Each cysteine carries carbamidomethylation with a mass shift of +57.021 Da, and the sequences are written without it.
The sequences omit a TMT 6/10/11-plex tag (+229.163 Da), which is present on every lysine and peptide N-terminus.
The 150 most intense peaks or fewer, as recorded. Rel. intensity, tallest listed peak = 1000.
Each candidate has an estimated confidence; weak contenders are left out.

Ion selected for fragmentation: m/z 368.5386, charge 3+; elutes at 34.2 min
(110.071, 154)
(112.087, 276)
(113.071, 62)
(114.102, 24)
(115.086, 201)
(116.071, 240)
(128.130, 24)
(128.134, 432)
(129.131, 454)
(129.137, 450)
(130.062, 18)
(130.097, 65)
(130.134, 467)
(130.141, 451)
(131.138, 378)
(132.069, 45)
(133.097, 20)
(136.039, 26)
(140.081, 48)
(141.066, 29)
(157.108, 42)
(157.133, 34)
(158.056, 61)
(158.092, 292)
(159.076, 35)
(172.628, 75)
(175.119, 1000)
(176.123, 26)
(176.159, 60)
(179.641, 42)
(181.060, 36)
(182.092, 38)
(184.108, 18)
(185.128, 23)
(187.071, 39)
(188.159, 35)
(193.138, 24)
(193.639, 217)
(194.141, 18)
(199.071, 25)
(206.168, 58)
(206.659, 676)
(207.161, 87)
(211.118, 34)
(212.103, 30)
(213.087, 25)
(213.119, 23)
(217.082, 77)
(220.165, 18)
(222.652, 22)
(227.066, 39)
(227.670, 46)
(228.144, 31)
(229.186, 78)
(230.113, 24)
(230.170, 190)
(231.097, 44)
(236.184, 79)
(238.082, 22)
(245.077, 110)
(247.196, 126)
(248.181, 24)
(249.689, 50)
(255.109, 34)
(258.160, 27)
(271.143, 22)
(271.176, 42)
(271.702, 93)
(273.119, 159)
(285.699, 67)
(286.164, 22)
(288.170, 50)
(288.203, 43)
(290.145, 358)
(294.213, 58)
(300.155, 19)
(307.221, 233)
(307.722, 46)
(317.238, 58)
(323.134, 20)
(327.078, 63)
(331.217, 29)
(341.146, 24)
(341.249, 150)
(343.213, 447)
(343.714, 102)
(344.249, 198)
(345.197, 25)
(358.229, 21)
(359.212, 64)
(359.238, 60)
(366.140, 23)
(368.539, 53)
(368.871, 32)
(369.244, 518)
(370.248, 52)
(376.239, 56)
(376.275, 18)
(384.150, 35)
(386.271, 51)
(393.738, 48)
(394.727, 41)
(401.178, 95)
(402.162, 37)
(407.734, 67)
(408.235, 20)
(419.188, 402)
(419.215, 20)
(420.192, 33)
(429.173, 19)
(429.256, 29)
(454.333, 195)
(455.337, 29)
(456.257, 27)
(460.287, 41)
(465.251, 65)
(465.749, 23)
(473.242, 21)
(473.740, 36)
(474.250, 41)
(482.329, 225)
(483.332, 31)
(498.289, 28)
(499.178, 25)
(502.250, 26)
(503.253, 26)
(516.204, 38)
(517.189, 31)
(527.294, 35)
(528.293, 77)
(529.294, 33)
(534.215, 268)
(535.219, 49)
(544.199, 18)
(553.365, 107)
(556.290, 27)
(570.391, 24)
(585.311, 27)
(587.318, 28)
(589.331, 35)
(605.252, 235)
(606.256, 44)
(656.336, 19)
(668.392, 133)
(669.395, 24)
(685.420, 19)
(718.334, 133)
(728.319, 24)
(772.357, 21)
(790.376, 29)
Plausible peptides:
#1 RIADEDR - 99%
Precursor mass error: +0.5 ppm | Bonds covered: 6 of 6 | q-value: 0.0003 | Residues the ladder does not order: none
Peaks accounted for:
m/z 175.119: y1
m/z 290.145: y2
m/z 419.188: y3
m/z 534.215: y4
m/z 605.252: y5
m/z 718.334: y6
m/z 386.271: b1
m/z 193.639: b1++
m/z 570.391: b3
m/z 285.699: b3++
m/z 685.420: b4
m/z 343.213: b4++
m/z 407.734: b5++
m/z 465.251: b6++
m/z 157.108: y1-H2O
m/z 158.092: y1-NH3
m/z 273.119: y2-NH3
m/z 401.178: y3-H2O
m/z 402.162: y3-NH3
m/z 516.204: y4-H2O
m/z 517.189: y4-NH3
m/z 482.329: b2-NH3
m/z 553.365: b3-NH3
m/z 668.392: b4-NH3
m/z 368.539: parent+++
m/z 157.133: internal IA-CO
m/z 159.076: internal AD-CO
m/z 185.128: internal IA
m/z 187.071: internal AD
m/z 217.082: internal DE-CO
m/z 227.066: internal DE-H2O
m/z 245.077: internal DE
m/z 300.155: internal IAD
m/z 112.087: imm. R-NH3
m/z 230.170: tag ion
m/z 128.130: reporter
m/z 128.134: reporter
m/z 129.131: reporter
m/z 129.137: reporter
m/z 130.134: reporter
m/z 130.141: reporter
m/z 131.138: reporter
m/z 176.123: y1 isotope
m/z 194.141: b1++ isotope
m/z 343.714: b4++ isotope
m/z 368.871: parent+++ isotope
m/z 408.235: b5++ isotope
m/z 420.192: y3 isotope
m/z 465.749: b6++ isotope
m/z 483.332: b2-NH3 isotope
m/z 535.219: y4 isotope
m/z 606.256: y5 isotope
m/z 669.395: b4-NH3 isotope

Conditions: The origin of the sample is Homo sapiens. Experimental condition: strain: KKU-213; material: biliary tract cancer cells; extract: whole proteome. Enzyme used for proteolysis: trypsin. Spectrometer: Q Exactive.